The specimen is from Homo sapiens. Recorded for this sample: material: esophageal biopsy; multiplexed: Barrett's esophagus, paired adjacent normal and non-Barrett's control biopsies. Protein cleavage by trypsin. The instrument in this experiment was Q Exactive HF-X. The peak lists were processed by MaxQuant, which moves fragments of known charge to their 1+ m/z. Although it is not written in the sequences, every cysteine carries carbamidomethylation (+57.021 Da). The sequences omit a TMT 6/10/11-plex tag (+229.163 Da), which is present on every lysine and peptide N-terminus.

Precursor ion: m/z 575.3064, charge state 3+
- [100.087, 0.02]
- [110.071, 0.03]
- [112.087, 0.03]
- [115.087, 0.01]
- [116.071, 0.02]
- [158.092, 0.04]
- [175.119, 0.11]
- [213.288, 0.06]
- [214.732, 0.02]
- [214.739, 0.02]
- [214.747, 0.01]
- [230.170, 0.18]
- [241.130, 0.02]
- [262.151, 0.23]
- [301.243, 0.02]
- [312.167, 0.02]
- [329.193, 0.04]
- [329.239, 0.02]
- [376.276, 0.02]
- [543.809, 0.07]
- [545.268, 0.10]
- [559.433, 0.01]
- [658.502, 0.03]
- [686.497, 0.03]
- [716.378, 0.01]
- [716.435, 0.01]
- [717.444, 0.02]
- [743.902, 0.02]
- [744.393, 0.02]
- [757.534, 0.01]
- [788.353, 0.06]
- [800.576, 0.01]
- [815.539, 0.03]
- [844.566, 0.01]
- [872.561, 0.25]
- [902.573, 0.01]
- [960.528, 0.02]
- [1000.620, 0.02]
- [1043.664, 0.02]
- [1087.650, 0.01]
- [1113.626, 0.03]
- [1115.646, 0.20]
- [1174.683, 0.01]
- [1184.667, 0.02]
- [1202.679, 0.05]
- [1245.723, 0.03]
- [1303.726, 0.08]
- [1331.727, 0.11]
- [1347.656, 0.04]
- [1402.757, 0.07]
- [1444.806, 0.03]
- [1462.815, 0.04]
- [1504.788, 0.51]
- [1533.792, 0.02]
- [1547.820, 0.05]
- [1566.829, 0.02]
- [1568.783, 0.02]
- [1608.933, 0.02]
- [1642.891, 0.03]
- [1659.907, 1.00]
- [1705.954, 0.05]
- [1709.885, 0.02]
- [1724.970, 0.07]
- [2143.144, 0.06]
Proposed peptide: VKADQDSEAM[+15.9949]R [0.99]
Modified residues: oxidation on M10
Chemical formula: C65[13C]8H124N18[15N]2O25S
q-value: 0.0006
Protein's organism: Homo sapiens
Assigned peaks: {"175.119": "y1", "329.239": "b1", "686.497": "b2", "757.534": "b3", "872.561": "b4", "1000.620": "b5", "1115.646": "b6", "1202.679": "b7", "1331.727": "b8", "1402.757": "b9", "158.092": "y1-NH3", "329.193": "y3-CH4SO", "545.268": "y5-CH4SO", "788.353": "y7-CH4SO", "1184.667": "b7-H2O", "301.243": "a1", "658.502": "a2", "844.566": "a4", "1087.650": "a6", "1174.683": "a7", "1303.726": "a8", "112.087": "immonium R-NH3", "230.170": "intact tag"}